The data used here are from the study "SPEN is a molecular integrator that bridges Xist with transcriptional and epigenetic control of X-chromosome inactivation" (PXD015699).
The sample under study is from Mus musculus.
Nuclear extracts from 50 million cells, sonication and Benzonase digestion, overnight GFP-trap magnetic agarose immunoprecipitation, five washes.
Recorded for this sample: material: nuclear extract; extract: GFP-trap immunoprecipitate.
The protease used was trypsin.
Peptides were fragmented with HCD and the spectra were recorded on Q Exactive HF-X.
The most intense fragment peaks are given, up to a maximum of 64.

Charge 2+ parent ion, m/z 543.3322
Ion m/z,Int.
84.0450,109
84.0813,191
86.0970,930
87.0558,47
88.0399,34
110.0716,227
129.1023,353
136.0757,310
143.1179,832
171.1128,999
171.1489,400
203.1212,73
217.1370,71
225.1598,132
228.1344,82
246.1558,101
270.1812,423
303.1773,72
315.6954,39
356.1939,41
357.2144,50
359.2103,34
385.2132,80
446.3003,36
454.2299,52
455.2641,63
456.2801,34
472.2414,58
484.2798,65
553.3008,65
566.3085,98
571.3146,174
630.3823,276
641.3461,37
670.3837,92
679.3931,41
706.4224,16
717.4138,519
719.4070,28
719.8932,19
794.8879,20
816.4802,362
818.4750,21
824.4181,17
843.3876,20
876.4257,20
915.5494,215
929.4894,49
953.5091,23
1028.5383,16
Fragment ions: 446.30: y4, 630.38: y6, 315.70: y6++, 717.41: y7, 359.21: y7++, 816.48: y8, 915.55: y9, 171.11: b2, 270.18: b3, 456.28: b5, 129.10: y1-H2O, 143.12: a2, 484.28: int. PSSLV, 84.08: K-NH3 immonium, 86.10: L/I immonium
Candidate: AVVVSPSSLVK (99%)
Modifications: none
Calculated mass: 1084.6492 Da
Explained intensity: 66%
Taxon: Mus musculus
Observed mass: 1084.650 Da